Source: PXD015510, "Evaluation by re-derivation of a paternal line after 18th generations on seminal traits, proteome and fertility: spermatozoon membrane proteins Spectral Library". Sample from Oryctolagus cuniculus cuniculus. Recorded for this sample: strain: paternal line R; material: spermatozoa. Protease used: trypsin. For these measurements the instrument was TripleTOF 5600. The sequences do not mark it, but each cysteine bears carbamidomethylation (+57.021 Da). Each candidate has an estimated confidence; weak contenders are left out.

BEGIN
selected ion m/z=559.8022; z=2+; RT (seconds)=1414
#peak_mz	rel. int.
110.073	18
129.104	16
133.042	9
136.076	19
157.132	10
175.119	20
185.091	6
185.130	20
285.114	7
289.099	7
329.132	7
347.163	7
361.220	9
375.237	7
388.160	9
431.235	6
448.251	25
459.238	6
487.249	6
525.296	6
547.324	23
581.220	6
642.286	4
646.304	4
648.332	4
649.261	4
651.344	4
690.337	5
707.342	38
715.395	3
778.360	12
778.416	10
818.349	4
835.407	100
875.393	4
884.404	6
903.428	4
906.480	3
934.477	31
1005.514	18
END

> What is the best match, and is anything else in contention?
LAVGACVSSVR 99%

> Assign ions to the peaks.
immonium C(cam): 133.04
a(2): 157.13
y(1): 175.12
b(2): 185.13
internal GAC: 289.10
y(3): 361.22
y(4): 448.25
y(5): 547.32
y(6): 707.34
y(8): 835.41
y(9): 934.48
y(10): 1005.51

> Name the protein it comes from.
SEC23-interacting protein (SEC23IP, G1SJ41), residues 748 to 758.

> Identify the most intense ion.
The ion observed at m/z 835.407 is y(8). It represents the last 8 residues (GACVSSVR), charge 1+.